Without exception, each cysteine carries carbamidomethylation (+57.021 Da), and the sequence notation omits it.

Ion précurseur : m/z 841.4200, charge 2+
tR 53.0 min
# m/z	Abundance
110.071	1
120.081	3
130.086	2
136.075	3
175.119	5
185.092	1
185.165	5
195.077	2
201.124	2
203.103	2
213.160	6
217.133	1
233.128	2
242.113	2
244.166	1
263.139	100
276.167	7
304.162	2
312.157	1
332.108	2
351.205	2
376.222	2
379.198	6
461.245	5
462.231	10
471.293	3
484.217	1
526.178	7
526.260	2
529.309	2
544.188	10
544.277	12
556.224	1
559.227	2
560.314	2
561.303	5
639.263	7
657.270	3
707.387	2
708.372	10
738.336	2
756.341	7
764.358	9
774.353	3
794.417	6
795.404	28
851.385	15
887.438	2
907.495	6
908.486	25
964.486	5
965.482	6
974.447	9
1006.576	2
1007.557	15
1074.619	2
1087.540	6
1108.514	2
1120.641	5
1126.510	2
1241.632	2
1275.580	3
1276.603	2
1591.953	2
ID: ETDDTLVLSFVGQ[Deamidated]TR, 99%
Modified residues: deamidation on Q13 | Precursor error: +2.9 ppm | Explained intensity: 37% | Bond coverage: 9 of 14 | Source protein: DNA damage-binding protein 1 (DDB1, Q16531) | Stretches of unproven order: E1-T5, G12-Q13
Fragment annotation:
- y1, 175.119
- y2, 276.167
- y4, 462.231
- y5, 561.303
- y6, 708.372
- y7, 795.404
- y8, 908.486
- y9, 1007.557
- y10, 1120.641
- b7, 774.353
- b8, 887.438
- y5-NH3, 544.277
- b5-H2O, 544.188
- b6-H2O, 657.270
- b7-H2O, 756.341
- a2, 203.103
- TDD internal, 332.108
- imm(F), 120.081

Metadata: The sample originates from Homo sapiens. The proteins had been digested by trypsin. Precursor fragmentation: HCD.